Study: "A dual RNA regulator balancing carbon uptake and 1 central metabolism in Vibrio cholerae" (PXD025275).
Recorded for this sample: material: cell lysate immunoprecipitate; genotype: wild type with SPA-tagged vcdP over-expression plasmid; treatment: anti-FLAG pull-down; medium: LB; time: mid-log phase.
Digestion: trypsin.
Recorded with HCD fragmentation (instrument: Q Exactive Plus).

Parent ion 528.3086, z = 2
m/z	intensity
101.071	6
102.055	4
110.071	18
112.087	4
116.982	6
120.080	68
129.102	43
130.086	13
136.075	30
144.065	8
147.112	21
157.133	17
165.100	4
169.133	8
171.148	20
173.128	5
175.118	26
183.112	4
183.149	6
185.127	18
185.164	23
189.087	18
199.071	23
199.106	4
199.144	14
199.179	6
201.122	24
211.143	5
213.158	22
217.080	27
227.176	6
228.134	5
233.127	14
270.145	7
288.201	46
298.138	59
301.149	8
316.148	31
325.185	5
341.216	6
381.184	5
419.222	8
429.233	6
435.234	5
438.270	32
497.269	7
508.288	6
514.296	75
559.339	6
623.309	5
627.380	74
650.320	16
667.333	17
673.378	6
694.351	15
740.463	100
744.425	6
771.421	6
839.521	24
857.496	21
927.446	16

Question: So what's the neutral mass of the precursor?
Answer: M = (m/z − 1.00728) × 2 = 1054.603 Da.

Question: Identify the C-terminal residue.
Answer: R (arginine).

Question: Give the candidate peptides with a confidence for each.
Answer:
  DTVILPEIR, almost certain, 99%

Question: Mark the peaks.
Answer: 102.06 imm E; 112.09 imm R-NH3; 173.13 internal TV-CO; 175.12 y1; 183.11 internal TV-H2O; 183.15 internal LP-CO; 185.16 internal VI-CO; 189.09 a2; 199.07 b2-H2O; 199.18 internal IL-CO; 201.12 internal TV; 211.14 internal LP; 213.16 internal VI; 217.08 b2; 227.18 internal IL; 288.20 y2; 298.14 b3-H2O; 316.15 b3; 429.23 b4; 497.27 y4-NH3; 514.30 y4; 627.38 y5; 740.46 y6

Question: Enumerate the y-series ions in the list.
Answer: y1, y2, y4, y5 and y6.